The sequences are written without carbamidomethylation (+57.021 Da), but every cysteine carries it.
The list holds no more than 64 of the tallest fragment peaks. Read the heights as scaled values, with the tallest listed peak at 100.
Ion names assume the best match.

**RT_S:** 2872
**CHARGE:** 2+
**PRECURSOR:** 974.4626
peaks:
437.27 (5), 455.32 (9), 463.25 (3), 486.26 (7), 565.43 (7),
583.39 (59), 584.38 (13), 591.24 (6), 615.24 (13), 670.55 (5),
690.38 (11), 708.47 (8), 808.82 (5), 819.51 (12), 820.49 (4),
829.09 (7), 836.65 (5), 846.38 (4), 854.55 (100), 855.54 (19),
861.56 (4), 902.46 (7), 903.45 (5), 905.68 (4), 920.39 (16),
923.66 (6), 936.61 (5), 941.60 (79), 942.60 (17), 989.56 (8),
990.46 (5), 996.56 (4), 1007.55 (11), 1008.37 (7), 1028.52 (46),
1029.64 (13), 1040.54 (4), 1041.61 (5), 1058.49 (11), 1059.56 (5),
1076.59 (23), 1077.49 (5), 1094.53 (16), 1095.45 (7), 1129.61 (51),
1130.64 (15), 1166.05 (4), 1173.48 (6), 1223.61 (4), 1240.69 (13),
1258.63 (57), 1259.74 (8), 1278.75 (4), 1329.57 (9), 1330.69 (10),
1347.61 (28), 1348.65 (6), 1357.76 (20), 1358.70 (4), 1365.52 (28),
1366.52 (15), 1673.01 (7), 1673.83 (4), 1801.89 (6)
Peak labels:
- 486.26: y4+
- 583.39: y5+ +P
- 854.55: y8+ +PSS
- 941.60: y9+ +S
- 1028.52: y10+ +S
- 1129.61: y11+ +T
- 1258.63: y12+ +E
- 1357.76: y13+ +V
- 463.25: b4+
- 591.24: b5+ +Q
- 690.38: b6+ +V
- 819.51: b7+ +E
- 920.39: b8+ +T
- 1007.55: b9+ +S
- 1094.53: b10+ +S
- 1278.75: b12+ +PS
- 1365.52: b13+ +S
- 1673.01: b16+ +PPI
- 1801.89: b17+ +E
- 836.65: y8-H2O+
- 923.66: y9-H2O+
- 1240.69: y12-H2O+
- 902.46: b8-H2O+
- 989.56: b9-H2O+
- 1076.59: b10-H2O+
- 1173.48: b11-H2O+
- 1347.61: b13-H2O+
- 584.38: y5+ iso1
- 820.49: b7+ iso1
- 855.54: y8+ iso1
- 942.60: y9+ iso1
- 1008.37: b9+ iso1
- 1029.64: y10+ iso1
- 1095.45: b10+ iso1
- 1130.64: y11+ iso1
- 1259.74: y12+ iso1
- 1358.70: y13+ iso1
- 1366.52: b13+ iso1
- 1673.83: b16+ iso1
Suggested sequence: GFEEQVETSSPSSPPIEK (confidence 99%)
Modified residues: none; Bond coverage: 12 of 17; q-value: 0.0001; Measured neutral mass: 1946.911 Da

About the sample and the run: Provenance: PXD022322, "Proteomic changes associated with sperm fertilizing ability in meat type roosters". In terms of species, the sample is from Gallus gallus. Sample details: material: spermatozoa. Proteolysis was carried out with trypsin. Instrument used: LTQ Orbitrap Velos. Fragments were measured at unit resolution, so match them within 0.5 m/z.